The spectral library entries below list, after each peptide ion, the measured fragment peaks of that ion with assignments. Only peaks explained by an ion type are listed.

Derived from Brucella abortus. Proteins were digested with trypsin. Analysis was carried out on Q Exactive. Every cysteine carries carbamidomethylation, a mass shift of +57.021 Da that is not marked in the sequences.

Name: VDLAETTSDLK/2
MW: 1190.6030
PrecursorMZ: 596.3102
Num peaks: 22
129.103 28 y(1)-18
147.113 22 y(1)
157.134 16 LA-28 internal
185.129 17 LA internal
187.108 33 a(2)
215.103 57 b(2)
229.119 13 DL internal
260.198 37 y(2)
304.114 7 TSD internal
328.188 30 b(3)
375.224 12 y(3)
405.162 11 TTSD internal
462.255 17 y(4)
563.305 24 y(5)
664.353 53 y(6)
775.386 24 y(7)-18
793.396 80 y(7)
846.419 12 y(8)-18
864.433 100 y(8)
977.517 48 y(9)
1074.532 7 y(10)-18
1092.544 39 y(10)
Estimated confidence: 99%

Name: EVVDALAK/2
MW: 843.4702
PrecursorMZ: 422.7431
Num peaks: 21
129.103 14 y(1)-18
130.087 12 y(1)-17
147.113 21 y(1)
157.134 8 AL-28 internal
185.129 8 AL internal
200.140 8 y(2)-18
201.124 58 a(2)
211.108 12 b(2)-18
215.104 21 VD internal
218.151 54 y(2)
229.118 9 b(2)
286.140 31 VDA internal
300.156 25 DAL internal
308.687 3 y(6)^2
310.176 3 b(3)-18
331.233 19 y(3)
399.223 7 VDAL internal
402.271 40 y(4)
425.205 9 b(4)-18
517.300 100 y(5)
616.368 66 y(6)
Estimated confidence: 99%